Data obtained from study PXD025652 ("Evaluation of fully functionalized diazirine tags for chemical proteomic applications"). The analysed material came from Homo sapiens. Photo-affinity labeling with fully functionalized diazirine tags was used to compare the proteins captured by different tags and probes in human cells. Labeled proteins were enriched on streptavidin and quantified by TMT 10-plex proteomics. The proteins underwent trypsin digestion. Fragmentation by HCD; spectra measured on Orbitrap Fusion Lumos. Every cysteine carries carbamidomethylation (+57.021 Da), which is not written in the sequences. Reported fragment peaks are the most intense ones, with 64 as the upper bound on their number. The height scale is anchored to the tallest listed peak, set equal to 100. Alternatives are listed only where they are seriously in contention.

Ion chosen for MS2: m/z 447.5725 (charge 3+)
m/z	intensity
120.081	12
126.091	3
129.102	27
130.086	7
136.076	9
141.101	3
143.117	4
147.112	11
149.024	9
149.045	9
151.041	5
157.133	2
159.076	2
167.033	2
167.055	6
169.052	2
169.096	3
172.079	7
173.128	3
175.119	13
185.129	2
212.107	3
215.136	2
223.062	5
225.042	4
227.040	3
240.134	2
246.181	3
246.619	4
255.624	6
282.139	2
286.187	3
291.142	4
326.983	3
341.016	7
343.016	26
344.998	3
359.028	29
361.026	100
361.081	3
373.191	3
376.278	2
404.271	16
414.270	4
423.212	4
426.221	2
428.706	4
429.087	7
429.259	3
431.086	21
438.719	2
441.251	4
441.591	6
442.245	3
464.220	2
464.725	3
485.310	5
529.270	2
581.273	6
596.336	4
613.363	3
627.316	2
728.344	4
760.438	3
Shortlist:
1) REHSAFQAPAVK (confidence 99%)
Modified residues: none; Formula: C59H93N19O17; Share of listed intensity explained: 25%; Backbone bonds with an ion: 8 of 11; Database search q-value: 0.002; Organism: Homo sapiens; Measured neutral mass: 1339.696 Da; Cleavage: one end was not made by the enzyme
Annotated peaks: y1 +K (147.11), y2 +V (246.18), y4 +PA (414.27), y5 +A (485.31), y6 +Q (613.36), y7 +F (760.44), b3 +REH (423.21), b3^2+ (212.11), b4^2+ +S (255.62), b5 +A (581.27), b5^2+ (291.14), b6 +F (728.34), b7^2+ +Q (428.71), b8^2+ +A (464.22), y1-H2O (129.10), y1-NH3 (130.09), y6-NH3 (596.34), b4-H2O^2+ (246.62), b5-H2O^2+ (282.14), immonium F (120.08)